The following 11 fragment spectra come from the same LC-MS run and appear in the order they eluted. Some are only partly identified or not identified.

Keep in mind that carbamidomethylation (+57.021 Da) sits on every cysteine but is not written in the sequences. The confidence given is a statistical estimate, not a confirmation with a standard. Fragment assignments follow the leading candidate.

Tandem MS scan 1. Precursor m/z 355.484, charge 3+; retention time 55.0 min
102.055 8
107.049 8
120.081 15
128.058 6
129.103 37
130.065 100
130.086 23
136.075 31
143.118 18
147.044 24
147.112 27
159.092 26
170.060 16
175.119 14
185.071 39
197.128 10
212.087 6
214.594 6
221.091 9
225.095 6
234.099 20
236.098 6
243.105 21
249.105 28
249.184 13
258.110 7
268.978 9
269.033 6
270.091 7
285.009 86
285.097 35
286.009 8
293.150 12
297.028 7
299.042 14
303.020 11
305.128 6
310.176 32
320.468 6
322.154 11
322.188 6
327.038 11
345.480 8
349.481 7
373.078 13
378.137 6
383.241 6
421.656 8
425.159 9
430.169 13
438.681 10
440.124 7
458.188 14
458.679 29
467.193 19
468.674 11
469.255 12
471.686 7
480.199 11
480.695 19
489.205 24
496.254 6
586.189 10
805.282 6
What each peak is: 129.103 y1-18, 310.176 y2, 136.075 Imm-Y, 147.112 y1, 159.092 Imm-W, 489.205 y7^2+, 130.086 y1-17, 480.695 y7-17^2+, 430.169 y6-17^2+, 293.150 y2-17, 480.199 y7-18^2+, 438.681 y6^2+, 349.481 parent-18^3+, 496.254 y3
Ranking:
#1 STNLDWYK and a calcium ion in place of two protons (+37.947 Da), position not fixed by the fragments, 0.90

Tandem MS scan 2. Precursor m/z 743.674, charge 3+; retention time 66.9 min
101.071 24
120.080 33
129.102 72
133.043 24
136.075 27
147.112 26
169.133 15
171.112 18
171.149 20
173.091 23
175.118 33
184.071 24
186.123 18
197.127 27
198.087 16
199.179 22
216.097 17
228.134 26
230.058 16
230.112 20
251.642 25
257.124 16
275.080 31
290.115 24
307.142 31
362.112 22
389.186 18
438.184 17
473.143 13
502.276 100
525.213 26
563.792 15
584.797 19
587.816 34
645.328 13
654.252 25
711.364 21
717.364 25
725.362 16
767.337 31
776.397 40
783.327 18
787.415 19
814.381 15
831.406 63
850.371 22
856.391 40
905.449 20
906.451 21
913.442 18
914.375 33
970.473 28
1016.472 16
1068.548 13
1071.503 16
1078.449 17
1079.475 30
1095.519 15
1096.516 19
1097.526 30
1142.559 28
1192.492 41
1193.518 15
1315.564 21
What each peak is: 129.102 y1-18, 914.375 y7, 275.080 b2, 307.142 y2, 767.337 y6, 1079.475 y9-64, 525.213 y4, 147.112 y1, 654.252 y5, 101.071 Imm-Q, 290.115 y2-17, 133.043 a1, 362.112 b3, 850.371 y7-64, 1315.564 y11, 389.186 internal QM(ox)L, 438.184 y3, 216.097 internal SAG, 198.087 internal SAG-18, 814.381 b8, 473.143 b5-17
Ranking:
#1 CNSAGKPVVTATQM(ox)LESMCK isolated at M+1, 0.85
PTMs: oxidation on M14; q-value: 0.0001

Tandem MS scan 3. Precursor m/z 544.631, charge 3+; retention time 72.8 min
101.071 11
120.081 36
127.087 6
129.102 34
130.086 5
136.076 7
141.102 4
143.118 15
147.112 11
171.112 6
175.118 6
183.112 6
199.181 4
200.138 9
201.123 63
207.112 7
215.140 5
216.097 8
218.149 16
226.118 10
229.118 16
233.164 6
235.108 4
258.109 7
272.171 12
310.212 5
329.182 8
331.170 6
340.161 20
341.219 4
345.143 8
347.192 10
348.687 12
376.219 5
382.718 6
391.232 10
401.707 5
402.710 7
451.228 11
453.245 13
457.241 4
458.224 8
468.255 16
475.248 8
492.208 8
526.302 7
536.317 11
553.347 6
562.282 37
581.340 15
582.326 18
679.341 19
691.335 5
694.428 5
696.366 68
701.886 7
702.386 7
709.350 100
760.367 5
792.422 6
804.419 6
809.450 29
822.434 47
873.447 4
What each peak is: 709.350 y6, 696.366 b6, 201.123 a2, 822.434 y7, 562.282 y5, 120.081 Imm-F, 129.102 y1-18, 809.450 b7, 340.161 internal PQN, 679.341 b6-17, 582.326 b5, 468.255 internal KPQN, 229.118 b2, 218.149 y2, 453.245 internal PQNI, 348.687 b6^2+, 101.071 Imm-Q, 147.112 y1, 347.192 y3, 226.118 internal PQ, 200.138 y2-18, 216.097 internal SQ, 492.208 internal FSQE, 458.224 y4-17, 329.182 y3-18, 475.248 y4, 345.143 internal SQE, 702.386 y12^2+ iso1, 258.109 internal QE, 207.112 internal FS-28, 701.886 y12^2+, 526.302 b9-18^2+, 804.419 y7-18, 792.422 b7-17, 691.335 y6-18, 130.086 y1-17, 457.241 y4-18, 341.219 internal NII, 235.108 internal FS
Ranking:
#1 DIKPQNIIFSQEAK isolated at M+1, 0.99
PTMs: none; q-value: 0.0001

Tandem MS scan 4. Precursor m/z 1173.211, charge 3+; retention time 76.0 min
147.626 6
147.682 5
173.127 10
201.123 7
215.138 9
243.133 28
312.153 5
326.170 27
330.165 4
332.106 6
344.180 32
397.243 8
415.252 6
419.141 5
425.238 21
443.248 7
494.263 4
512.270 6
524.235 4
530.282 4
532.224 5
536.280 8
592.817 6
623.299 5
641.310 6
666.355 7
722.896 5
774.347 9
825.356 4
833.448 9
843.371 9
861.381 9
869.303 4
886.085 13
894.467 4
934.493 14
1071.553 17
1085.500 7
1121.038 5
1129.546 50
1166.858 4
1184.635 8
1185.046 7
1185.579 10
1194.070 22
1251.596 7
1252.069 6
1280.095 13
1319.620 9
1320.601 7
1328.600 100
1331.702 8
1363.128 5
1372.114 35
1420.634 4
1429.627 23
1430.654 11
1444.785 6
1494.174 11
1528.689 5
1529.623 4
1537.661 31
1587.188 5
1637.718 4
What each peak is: 1328.600 y24^2+, 1129.546 y20^2+, 344.180 b3, 243.133 b2, 326.170 b3-18, 1429.627 y26^2+, 1194.070 y21^2+, 425.238 b4-18, 1071.553 y10, 934.493 y9, 1280.095 y23^2+, 1494.174 y27^2+, 173.127 internal TV-28, 1319.620 y24-18^2+, 861.381 b8, 843.371 b8-18, 774.347 b7, 215.138 a2, 833.448 y8, 536.280 y10^2+, 1184.635 y11, 1331.702 y12, 1185.046 y21-18^2+, 666.355 y12^2+, 443.248 b4, 201.123 internal TV, 1251.596 y22^2+, 332.106 internal SED, 1444.785 y13, 415.252 a4, 592.817 y11^2+, 641.310 b6-18, 512.270 b5-18, 1528.689 y28-18^2+, 1363.128 y25-18^2+, 722.896 y13^2+, 419.141 internal SEDS, 312.153 internal ETV-18, 1121.038 y20-17^2+, 330.165 internal ETV, 1420.634 y26-18^2+, 530.282 b5, 894.467 y16^2+, 1166.858 parent-18^3+
Ranking:
#1 LETVSEDSPGDEPEEDDEVLFLHTSGTTSRPK isolated at M+1, 0.99
PTMs: none; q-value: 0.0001

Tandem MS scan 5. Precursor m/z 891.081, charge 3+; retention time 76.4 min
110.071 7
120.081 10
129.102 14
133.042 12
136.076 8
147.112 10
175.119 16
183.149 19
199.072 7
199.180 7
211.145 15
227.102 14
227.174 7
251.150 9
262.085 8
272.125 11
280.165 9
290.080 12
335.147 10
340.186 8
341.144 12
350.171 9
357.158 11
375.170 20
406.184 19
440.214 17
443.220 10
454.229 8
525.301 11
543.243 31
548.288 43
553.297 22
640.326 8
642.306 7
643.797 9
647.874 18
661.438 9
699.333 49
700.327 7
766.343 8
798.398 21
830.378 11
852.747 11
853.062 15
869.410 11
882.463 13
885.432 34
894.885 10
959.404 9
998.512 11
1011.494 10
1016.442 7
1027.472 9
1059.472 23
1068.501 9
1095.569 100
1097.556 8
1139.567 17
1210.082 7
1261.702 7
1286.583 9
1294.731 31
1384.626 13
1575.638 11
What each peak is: 1095.569 y10, 699.333 y6, 548.288 y10^2+, 885.432 y8, 543.243 y4, 1059.472 y19^2+, 553.297 b5, 798.398 y7, 183.149 a2, 406.184 y3, 1139.567 b11, 440.214 internal PENV, 175.119 y1, 211.145 b2, 227.102 internal PE, 882.463 b8, 1384.626 y12, 341.144 internal PEN, 133.042 Imm-C(cam), 290.080 internal CE, 830.378 y15^2+, 998.512 y9, 525.301 a5, 869.410 parent-64^3+, 272.125 y4^2+, 1575.638 b14, 443.220 y8^2+, 894.885 y16^2+, 335.147 y2, 1011.494 b9, 1286.583 b12, 1068.501 b10, 350.171 y6^2+, 959.404 y17^2+, 1027.472 y19-64^2+, 766.343 y13^2+, 640.326 b6, 340.186 b3, 262.085 internal CE-28, 454.229 b4, 642.306 y5, 110.071 Imm-H
Ranking:
#1 LPENVSLEEGAM(ox)CEPLSVGVHACR isolated at M+1, 0.98
PTMs: oxidation on M12; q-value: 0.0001

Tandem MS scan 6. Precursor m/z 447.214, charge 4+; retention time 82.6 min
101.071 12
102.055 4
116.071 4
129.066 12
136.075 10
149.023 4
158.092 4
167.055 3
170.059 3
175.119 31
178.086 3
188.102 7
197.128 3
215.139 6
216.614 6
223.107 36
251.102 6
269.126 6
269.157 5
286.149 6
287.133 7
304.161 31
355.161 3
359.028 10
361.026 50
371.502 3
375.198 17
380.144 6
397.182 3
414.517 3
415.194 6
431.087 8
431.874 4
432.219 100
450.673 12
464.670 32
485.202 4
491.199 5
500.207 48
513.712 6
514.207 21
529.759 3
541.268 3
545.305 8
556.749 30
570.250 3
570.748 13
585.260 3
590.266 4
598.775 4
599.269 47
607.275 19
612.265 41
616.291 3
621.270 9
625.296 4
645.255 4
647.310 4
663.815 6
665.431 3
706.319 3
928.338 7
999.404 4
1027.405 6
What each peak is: 432.219 y4, 223.107 a2, 175.119 y1, 304.161 y2, 375.198 y3, 101.071 Imm-Q, 136.075 Imm-Y, 545.305 y5, 188.102 y3^2+, 287.133 y2-17, 928.338 b8, 286.149 y2-18, 415.194 y4-17, 216.614 y4^2+, 380.144 b3, 251.102 b2, 1027.405 b9, 102.055 Imm-E, 158.092 y1-17, 647.310 y12^2+, 999.404 a9, 590.266 y11-17^2+
Ranking:
#1 SYELPDGQVITIGAER plus a calcium ion in place of two protons (+37.947 Da), site not determined, 0.90

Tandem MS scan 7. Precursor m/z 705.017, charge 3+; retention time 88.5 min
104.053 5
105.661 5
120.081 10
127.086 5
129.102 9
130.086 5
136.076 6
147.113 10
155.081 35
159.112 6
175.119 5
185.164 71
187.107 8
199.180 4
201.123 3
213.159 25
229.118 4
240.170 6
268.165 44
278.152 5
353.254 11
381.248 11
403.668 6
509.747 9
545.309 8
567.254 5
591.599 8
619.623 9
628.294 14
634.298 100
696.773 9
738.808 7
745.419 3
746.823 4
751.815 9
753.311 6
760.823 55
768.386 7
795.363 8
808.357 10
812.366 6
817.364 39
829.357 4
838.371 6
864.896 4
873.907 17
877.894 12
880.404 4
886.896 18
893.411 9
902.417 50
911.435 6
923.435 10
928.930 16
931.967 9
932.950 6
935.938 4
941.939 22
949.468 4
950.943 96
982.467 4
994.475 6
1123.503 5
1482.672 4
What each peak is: 634.298 y19^3+, 950.943 y19^2+, 185.164 a2, 760.823 y15^2+, 902.417 y18^2+, 268.165 internal LPG, 817.364 y16^2+, 155.081 internal PG, 213.159 b2, 941.939 y19-18^2+, 873.907 y17^2+, 381.248 internal LPGL, 147.113 y1, 808.357 y16-18^2+, 129.102 y1-18, 751.815 y15-18^2+, 911.435 y8, 130.086 y1-17, 104.053 Imm-M, 278.152 y2, 127.086 internal PG-28, 982.467 y9, 864.896 y17-18^2+
Ranking:
#1 VLPGLIGGSADLASSNMTLMK with a calcium ion in place of two protons (+37.947 Da) (unlocalised), 0.40

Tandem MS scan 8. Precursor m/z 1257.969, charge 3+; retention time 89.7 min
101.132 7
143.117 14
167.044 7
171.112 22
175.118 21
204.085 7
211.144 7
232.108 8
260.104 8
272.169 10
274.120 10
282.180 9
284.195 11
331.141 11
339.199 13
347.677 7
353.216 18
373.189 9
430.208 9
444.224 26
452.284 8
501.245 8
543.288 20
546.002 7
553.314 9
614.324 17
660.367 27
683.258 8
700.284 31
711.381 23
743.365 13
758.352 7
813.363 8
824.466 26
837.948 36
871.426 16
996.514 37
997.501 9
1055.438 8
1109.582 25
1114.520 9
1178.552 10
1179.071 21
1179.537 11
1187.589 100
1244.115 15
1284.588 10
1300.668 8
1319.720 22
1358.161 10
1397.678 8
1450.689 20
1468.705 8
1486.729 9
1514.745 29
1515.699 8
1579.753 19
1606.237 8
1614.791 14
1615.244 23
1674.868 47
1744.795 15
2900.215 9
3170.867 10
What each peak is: 1187.589 y23^2+, 1674.868 y16, 996.514 y9, 837.948 y16^2+, 1514.745 y30^2+, 660.367 y12^2+, 824.466 y7, 444.224 b4, 1109.582 y10, 711.381 y6, 1319.720 y12, 171.112 b2, 175.118 y1, 1179.071 y23-17^2+, 543.288 b5, 1450.689 y28^2+, 614.324 b6, 871.426 b9, 1244.115 y24^2+, 1614.791 y32^2+, 143.117 a2, 743.365 b7, 284.195 b3, 331.141 internal CVA, 1358.161 y26^2+, 1178.552 y23-18^2+, 274.120 internal IC, 1284.588 b13, 373.189 internal VIC, 553.314 y4, 1397.678 b14, 1300.668 y25^2+, 260.104 internal CV, 232.108 internal CV-28, 211.144 internal LP, 347.677 y6-17^2+
Ranking:
#1 AVICVAEGAGQDLLPTNNGTDPSGNPILGDIGTHLQR isolated at M+1, 0.90
PTMs: only the fixed ones; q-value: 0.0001

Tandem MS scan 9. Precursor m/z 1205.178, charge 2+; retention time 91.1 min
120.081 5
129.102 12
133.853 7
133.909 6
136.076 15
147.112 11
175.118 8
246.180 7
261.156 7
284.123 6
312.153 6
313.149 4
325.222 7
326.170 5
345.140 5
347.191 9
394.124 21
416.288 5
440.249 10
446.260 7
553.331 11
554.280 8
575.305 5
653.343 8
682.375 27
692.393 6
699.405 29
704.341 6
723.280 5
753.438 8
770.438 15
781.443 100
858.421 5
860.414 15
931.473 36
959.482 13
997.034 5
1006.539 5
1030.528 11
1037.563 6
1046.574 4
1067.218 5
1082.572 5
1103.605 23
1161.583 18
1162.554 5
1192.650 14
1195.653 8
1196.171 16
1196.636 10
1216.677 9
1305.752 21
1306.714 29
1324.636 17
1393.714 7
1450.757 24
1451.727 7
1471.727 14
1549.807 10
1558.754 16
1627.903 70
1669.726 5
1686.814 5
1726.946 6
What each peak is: 781.443 b7, 1627.903 y15, 682.375 b6, 1103.605 y10, 1305.752 b12, 1196.171 parent-17^2+, 1192.650 b11, 129.102 y1-18, 553.331 b5, 147.112 y1, 440.249 b4, 1216.677 y11, 1195.653 parent-18^2+, 554.280 internal PVDIE, 653.343 internal PVDIEV, 325.222 b3, 246.180 y2, 1726.946 y16, 312.153 internal PVD, 692.393 y6, 997.034 b18^2+, 1006.539 b9, 120.081 Imm-F, 416.288 y4, 326.170 internal EVP, 313.149 internal PQS
Ranking:
#1 KPVDIEVPQSVLPNTVFEAVVK isolated at M+1, 0.98
PTMs: none; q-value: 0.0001

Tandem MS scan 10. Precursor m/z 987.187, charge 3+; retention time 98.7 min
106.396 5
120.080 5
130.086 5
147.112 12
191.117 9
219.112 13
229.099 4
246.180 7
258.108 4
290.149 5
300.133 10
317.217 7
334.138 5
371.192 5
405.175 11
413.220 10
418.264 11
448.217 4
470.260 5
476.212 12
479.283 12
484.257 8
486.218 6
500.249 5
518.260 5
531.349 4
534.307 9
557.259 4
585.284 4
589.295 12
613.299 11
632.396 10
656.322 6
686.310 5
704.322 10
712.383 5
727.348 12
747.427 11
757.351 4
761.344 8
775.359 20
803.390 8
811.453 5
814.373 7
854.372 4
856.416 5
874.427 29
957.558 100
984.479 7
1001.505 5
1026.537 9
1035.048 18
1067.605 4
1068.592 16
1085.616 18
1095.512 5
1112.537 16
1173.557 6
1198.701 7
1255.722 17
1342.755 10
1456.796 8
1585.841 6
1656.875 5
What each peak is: 957.558 y9, 874.427 b9, 775.359 b8, 1085.616 y10, 1255.722 y12, 1068.592 y10-17, 219.112 b2, 589.295 b6, 147.112 y1, 476.212 b5, 479.283 y9^2+, 418.264 y4, 405.175 b4, 747.427 y7, 704.322 b7, 1342.755 y13, 632.396 y6, 534.307 y10-18^2+, 191.117 a2, 1456.796 y14, 1198.701 y11, 246.180 y2, 317.217 y3, 1585.841 y15, 120.080 Imm-F, 856.416 b9-18, 130.086 y1-17, 371.192 internal ADAL, 290.149 b3, 1656.875 y16, 334.138 internal FAD, 500.249 internal PM(ox)ALA, 686.310 b7-18, 757.351 b8-18, 448.217 a5, 1067.605 y10-18, 531.349 y5, 258.108 internal ADA
Ranking:
#1 AFADALDAVPM(ox)ALAENSGLQPIDTLTAVK isolated at M+1, 0.85
PTMs: oxidation on M11; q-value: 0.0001

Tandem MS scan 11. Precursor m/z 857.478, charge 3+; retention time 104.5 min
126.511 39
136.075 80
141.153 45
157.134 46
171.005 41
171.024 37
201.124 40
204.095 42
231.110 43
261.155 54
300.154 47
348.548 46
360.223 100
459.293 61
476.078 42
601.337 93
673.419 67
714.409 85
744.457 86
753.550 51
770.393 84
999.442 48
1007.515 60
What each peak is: 360.223 y3, 601.337 b6, 744.457 y7, 714.409 b7, 136.075 Imm-Y, 673.419 y6, 459.293 y4, 261.155 y2
Ranking:
#1 GGYPLLIIAEDIEQEALATLVVNK isolated at M+1, 0.90
PTMs: none; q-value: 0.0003

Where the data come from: Sample from Marchantia polymorpha. Sample conditions: run type: fraction series; material: thallus with rhizoids; pooled conditions: Tak-1, Tak-2, Mpfer-1, Mpmri-1; extract: strong cation exchange fractionation; fraction: SCX fraction 7. Digested with trypsin. The peptide ions were fragmented by HCD; the mass spectrometer was Q Exactive Plus.